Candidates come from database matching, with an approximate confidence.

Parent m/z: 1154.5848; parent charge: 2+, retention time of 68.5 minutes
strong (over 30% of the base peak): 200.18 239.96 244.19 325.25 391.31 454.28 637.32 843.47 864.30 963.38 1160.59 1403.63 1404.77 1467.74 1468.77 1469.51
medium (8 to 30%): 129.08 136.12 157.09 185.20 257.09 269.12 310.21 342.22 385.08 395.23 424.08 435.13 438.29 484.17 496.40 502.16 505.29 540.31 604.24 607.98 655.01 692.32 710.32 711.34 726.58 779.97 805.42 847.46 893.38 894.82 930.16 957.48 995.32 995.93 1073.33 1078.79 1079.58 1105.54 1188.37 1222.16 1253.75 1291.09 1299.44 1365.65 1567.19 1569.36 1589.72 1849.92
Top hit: ALAQTGISVPSYYNPAAVNPM(+15.99)K (almost certain, 99%)
Formula: C103H162N26O32S; Mass error: -0.8 ppm; Bond coverage: 8 of 21; Neutral mass: 2307.155 Da
Interpreted peaks: y(1)-H2O (129.08), imm. Y (136.12), a(2) (157.09), b(2) (185.20), y(3) (391.31), y(4) (505.29), y(5) (604.24), b(7)-H2O (637.32), y(8) (843.47), y(9) (957.48), y(18)++ (963.38), y(13) (1467.74)

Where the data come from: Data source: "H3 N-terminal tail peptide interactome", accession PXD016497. Sample origin: Xenopus laevis. The sample: material: egg extract; extract: biotinylated H3.3 N-terminal tail peptide pull-down, streptavidin beads. The peptides come from proteins digested with trypsin. Instrument = Orbitrap Fusion; fragmentation = HCD. Fragment masses are of low resolution, good to about 0.5 m/z.